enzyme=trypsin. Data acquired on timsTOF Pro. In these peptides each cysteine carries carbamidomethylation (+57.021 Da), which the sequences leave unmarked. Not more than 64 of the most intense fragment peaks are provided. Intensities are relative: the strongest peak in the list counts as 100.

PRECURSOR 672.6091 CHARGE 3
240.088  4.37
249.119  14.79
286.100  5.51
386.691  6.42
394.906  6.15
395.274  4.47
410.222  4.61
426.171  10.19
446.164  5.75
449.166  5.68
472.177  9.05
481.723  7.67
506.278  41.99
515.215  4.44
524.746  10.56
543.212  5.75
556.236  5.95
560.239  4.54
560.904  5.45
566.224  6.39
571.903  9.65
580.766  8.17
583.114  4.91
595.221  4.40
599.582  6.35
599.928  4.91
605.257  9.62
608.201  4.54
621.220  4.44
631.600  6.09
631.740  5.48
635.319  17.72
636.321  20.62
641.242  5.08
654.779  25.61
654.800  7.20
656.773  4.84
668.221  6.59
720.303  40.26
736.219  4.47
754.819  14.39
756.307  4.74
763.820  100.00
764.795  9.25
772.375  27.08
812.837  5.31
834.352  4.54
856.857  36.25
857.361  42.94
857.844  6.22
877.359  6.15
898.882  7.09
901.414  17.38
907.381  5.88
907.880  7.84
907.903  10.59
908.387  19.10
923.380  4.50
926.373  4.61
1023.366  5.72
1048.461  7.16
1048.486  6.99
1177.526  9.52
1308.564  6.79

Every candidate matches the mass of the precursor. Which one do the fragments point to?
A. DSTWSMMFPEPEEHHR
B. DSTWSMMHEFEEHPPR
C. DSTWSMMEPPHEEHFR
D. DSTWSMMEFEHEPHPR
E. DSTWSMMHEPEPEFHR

Answer: D

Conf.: 99%
Identified fragments: 506.28 -> y4+, 635.32 -> y5+, 772.38 -> y6+, 386.69 -> y6++, 901.41 -> y7+, 1048.49 -> y8+, 524.75 -> y8++, 1177.53 -> y9+, 1308.56 -> y10+, 720.30 -> y11++, 763.82 -> y12++, 856.86 -> y13++, 907.38 -> y14++, 605.26 -> y14+++, 754.82 -> y12-H2O++, 286.10 -> b3-H2O+, 472.18 -> b4-H2O+, 543.21 -> internal EFEH, 857.36 -> y13++ isotope, 907.88 -> y14++ isotope